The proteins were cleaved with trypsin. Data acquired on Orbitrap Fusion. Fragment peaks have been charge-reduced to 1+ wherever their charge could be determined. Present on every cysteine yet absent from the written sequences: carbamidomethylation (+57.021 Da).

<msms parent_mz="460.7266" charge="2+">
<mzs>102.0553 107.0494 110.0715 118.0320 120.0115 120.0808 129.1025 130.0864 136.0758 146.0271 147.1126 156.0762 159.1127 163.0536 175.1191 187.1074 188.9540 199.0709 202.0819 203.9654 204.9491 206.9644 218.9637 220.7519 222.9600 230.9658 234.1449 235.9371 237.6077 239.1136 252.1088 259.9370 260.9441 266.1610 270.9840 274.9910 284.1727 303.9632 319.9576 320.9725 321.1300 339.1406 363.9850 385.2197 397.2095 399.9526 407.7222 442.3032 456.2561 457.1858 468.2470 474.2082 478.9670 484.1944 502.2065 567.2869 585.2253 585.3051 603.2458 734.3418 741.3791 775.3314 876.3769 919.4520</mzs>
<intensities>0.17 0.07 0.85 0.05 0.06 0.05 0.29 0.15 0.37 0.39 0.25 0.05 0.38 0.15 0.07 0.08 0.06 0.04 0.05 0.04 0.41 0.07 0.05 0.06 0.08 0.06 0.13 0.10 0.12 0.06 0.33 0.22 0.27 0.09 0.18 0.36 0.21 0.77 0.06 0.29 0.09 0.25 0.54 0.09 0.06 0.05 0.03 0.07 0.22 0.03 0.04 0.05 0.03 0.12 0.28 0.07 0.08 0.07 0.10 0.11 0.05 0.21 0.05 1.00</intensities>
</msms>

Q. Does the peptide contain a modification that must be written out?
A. No, none to report.

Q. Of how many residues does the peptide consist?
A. Its length is 8 residues.

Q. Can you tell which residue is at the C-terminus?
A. K, lysine.

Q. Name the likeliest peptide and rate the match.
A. SVEHAYSK
Certainty: almost certain

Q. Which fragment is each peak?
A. y_1+ +K 147.1126, y_2+ +S 234.1449, y_3+ +Y 397.2095, y_4+ +A 468.2470, y_6+ +EH 734.3418, b_2+ +SV 187.1074, y_1-H2O+ 129.1025, y_1-NH3+ 130.0864, a_2+ 159.1127, immonium E 102.0553, immonium H 110.0715, immonium Y 136.0758

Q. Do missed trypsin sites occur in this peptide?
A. Zero missed sites.

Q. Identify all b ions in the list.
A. b2.